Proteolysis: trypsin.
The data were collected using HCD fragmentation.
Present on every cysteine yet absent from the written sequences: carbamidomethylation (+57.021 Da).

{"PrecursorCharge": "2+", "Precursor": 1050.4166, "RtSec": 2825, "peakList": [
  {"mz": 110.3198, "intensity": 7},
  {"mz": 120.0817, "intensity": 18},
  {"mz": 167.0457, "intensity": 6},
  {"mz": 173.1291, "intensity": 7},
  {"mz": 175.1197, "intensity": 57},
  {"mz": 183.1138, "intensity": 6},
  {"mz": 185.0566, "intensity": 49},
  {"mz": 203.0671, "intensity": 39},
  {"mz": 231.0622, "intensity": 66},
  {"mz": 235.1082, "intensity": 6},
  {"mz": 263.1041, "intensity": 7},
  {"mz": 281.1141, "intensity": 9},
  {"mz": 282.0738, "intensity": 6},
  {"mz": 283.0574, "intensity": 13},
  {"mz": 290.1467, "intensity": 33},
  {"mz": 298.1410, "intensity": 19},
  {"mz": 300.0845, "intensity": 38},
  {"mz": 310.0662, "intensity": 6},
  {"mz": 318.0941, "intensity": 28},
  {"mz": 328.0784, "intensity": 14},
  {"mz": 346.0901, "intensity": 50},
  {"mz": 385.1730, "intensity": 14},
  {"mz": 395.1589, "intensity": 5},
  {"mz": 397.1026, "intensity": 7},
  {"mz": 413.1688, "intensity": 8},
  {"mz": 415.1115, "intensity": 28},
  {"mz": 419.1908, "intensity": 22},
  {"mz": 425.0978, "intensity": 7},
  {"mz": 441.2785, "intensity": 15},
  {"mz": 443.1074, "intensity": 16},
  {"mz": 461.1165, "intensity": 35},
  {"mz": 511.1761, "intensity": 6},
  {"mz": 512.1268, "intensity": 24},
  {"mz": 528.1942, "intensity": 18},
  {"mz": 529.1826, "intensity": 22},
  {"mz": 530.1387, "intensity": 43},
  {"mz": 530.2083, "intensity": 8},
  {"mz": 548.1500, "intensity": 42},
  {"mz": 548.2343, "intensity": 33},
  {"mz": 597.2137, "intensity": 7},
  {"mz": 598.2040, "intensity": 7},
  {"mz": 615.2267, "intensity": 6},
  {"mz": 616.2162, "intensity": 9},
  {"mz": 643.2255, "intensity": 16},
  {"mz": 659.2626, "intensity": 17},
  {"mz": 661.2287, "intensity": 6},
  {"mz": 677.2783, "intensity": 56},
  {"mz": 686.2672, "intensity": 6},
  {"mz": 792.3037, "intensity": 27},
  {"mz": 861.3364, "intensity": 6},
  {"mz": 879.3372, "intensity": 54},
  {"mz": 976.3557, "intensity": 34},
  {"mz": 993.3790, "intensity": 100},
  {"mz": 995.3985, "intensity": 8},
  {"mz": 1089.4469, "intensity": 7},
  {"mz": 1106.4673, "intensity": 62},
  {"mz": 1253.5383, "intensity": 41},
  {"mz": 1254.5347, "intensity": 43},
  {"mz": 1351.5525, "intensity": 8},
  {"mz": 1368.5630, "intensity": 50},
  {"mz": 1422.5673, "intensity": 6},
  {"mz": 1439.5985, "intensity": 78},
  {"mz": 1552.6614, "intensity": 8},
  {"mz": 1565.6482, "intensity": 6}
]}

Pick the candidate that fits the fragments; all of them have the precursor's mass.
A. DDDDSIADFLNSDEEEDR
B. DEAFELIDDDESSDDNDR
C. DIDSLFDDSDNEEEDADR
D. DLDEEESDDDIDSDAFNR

Answer: A
b and y ions with a match: 17 for A, 2 for B, 2 for C and 1 for D.

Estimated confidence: almost certain
Fragment matches:
120.0817,imm. F
175.1197,y(1)
203.0671,a(2)
231.0622,b(2)
235.1082,int. DF-CO
263.1041,int. DF
290.1467,y(2)
318.0941,a(3)
328.0784,b(3)-H2O
346.0901,b(3)
419.1908,y(3)
443.1074,b(4)-H2O
461.1165,b(4)
530.1387,b(5)-H2O
548.1500,b(5)
548.2343,y(4)
643.2255,b(6)-H2O
659.2626,y(5)-H2O
661.2287,b(6)
677.2783,y(5)
792.3037,y(6)
879.3372,y(7)
976.3557,b(9)-H2O
993.3790,y(8)
1089.4469,b(10)-H2O
1106.4673,y(9)
1253.5383,y(10)
1254.5347,y(10)+i
1368.5630,y(11)
1422.5673,y(12)-NH3
1439.5985,y(12)